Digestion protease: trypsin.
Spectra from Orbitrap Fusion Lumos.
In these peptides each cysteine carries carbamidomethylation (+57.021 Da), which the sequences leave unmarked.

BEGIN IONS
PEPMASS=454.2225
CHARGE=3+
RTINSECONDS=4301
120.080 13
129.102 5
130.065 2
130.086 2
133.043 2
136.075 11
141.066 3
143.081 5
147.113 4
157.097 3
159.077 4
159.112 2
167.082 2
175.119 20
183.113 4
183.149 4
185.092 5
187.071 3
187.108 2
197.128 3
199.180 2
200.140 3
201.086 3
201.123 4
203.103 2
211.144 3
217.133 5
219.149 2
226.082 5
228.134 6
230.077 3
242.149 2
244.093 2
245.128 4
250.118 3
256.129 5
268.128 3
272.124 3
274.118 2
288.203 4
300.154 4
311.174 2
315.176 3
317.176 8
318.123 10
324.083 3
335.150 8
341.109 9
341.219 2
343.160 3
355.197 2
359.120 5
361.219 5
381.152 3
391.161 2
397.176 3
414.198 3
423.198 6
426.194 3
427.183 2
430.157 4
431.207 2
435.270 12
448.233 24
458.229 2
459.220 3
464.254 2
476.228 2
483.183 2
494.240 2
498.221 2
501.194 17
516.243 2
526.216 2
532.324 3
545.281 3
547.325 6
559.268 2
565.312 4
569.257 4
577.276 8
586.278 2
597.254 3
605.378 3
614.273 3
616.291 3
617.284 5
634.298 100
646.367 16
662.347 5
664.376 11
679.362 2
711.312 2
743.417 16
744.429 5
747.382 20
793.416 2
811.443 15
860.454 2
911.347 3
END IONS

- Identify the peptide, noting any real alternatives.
  AAENDLIGEICR
Certainty: 99%
Alternative assignments: none found

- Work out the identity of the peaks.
  133.043 → imm(C(cam))
143.081 → b2
159.077 → int. GE-CO
175.119 → y1
187.071 → int. GE
201.086 → int. AE
226.082 → int. EN-H2O
230.077 → int. ND
244.093 → int. EN
272.124 → b3
300.154 → int. IGE
318.123 → y2-NH3
335.150 → y2
341.109 → int. END-H2O
343.160 → int. NDL
359.120 → int. END
430.157 → int. AEND
431.207 → y3-NH3
448.233 → y3
483.183 → b5-H2O
501.194 → b5
559.268 → y4-H2O
577.276 → y4
597.254 → b6-NH3
614.273 → b6
616.291 → y5-H2O
634.298 → y5
747.382 → y6

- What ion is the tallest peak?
  Identity of m/z 634.298: y5 - the last 5 residues (GEICR), charge 1+.

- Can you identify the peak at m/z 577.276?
  The m/z 577.276 peak is y4, meaning the last 4 residues (EICR), charge 1+.

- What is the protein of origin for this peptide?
  Gamma-interferon-inducible lysosomal thiol reductase (g.26186, A0A1B6GJS6, Cuerna arida), residues 191 to 202 (shared; other genes: 1).